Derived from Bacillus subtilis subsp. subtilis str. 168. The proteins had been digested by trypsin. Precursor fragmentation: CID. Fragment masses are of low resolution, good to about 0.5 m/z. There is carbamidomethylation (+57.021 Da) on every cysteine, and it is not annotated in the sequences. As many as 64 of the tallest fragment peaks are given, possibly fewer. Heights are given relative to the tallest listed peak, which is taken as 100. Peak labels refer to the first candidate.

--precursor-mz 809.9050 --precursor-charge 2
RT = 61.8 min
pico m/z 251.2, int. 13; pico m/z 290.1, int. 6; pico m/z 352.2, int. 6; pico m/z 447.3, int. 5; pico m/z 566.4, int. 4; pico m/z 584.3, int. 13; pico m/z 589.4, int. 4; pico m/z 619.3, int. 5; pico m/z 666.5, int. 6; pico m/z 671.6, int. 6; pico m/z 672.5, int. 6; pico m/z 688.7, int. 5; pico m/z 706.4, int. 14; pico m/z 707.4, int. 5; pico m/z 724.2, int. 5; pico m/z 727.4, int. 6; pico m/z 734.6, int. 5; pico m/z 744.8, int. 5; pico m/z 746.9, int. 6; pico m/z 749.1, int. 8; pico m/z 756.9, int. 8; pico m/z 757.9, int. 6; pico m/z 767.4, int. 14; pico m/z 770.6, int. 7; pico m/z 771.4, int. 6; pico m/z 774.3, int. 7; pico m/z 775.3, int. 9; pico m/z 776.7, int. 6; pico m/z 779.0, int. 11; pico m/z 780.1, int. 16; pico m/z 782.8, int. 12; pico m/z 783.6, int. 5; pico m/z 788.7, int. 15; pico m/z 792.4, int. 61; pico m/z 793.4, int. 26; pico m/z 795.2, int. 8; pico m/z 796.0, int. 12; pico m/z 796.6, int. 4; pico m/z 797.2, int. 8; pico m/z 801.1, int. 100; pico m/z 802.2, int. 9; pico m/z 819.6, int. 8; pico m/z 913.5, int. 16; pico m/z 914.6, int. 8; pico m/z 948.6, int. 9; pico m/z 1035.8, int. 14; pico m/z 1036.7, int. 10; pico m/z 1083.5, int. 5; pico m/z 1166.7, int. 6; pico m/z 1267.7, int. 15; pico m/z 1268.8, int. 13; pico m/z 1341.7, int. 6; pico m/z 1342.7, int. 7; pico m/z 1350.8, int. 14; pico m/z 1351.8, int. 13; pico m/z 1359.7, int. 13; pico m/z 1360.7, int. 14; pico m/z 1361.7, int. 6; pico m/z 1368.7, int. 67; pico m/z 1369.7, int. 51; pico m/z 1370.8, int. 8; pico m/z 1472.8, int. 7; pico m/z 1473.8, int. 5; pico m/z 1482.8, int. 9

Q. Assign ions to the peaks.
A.
p-H2O++: 801.1
y12: 1368.7
y12 13C: 1369.7
b8: 913.5
y11: 1267.7
y12-H2O: 1350.8
y9: 1035.8
y6: 706.4
b12 13C: 1360.7
b2: 251.2
b12: 1359.7
y12-H2O 13C: 1351.8
b5: 584.3
y11 13C: 1268.8
y9 13C: 1036.7
y8: 948.6
y7: 819.6
b8 13C: 914.6
b13: 1472.8
y10: 1166.7
b12-H2O: 1341.7
b3: 352.2
b13 13C: 1473.8
y5: 619.3
y6 13C: 707.4
b5-H2O: 566.4

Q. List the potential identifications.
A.
1. HLTTMSELSTEEIK (confidence 99%)

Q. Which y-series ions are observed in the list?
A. y5, y6, y7, y8, y9, y10, y11 and y12.

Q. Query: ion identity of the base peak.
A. The ion p-H2O++ gives the peak at m/z 801.1; it corresponds to the whole peptide after loss of water.

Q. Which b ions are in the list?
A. b2, b3, b5, b8, b12 and b13.

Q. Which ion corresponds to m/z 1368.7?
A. Assignment for m/z 1368.7: y12, i.e. the last 12 residues (TTMSELSTEEIK), charge 1+.